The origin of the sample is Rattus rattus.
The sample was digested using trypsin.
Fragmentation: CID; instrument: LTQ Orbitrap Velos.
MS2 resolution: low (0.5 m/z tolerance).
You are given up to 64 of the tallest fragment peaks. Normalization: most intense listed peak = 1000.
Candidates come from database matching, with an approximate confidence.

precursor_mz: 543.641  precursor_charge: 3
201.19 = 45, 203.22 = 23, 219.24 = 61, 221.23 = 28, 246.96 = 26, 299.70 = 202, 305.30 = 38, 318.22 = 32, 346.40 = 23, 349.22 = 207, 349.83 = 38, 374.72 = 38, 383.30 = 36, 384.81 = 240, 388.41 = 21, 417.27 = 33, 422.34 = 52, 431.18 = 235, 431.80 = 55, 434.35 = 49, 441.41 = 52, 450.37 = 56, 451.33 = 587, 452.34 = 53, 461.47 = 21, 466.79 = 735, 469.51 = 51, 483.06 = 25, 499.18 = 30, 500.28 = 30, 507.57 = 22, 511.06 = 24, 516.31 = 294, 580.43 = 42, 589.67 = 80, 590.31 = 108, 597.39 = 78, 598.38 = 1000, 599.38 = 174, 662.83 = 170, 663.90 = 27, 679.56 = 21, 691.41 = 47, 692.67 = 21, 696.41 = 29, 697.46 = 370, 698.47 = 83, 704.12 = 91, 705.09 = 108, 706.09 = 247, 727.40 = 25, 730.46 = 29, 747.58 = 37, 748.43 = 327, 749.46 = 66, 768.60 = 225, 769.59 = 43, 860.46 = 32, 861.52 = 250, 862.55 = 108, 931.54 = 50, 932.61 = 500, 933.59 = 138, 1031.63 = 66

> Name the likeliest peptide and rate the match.
#1 (itraq8)-EGEAGIAVM(ox)K(itraq8) (prob. 0.99)

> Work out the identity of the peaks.
451.33 y1, 598.38 y2, 299.70 y2++, 697.46 y3, 349.22 y3++, 768.60 y4, 384.81 y4++, 441.41 y5++, 691.41 b4, 748.43 b5, 374.72 b5++, 861.52 b6, 431.18 b6++, 932.61 b7, 466.79 b7++, 1031.63 b8, 516.31 b8++, 580.43 y2-H2O, 730.46 b5-H2O, 452.34 y1 13C, 599.38 y2 13C, 698.47 y3 13C, 749.46 b5 13C, 769.59 y4 13C, 862.55 b6 13C, 933.59 b7 13C

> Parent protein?
Enoyl-CoA delta isomerase 1, mitochondrial (Eci1, P23965, Rattus norvegicus), residues 39 to 48 (other genes whose proteins hold it: 1).

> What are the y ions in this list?
y1, y2, y3, y4 and y5.

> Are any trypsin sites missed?
None present.

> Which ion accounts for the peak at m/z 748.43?
The ion at m/z 748.43 is b5, corresponding to the first 5 residues (EGEAG), charge 1+.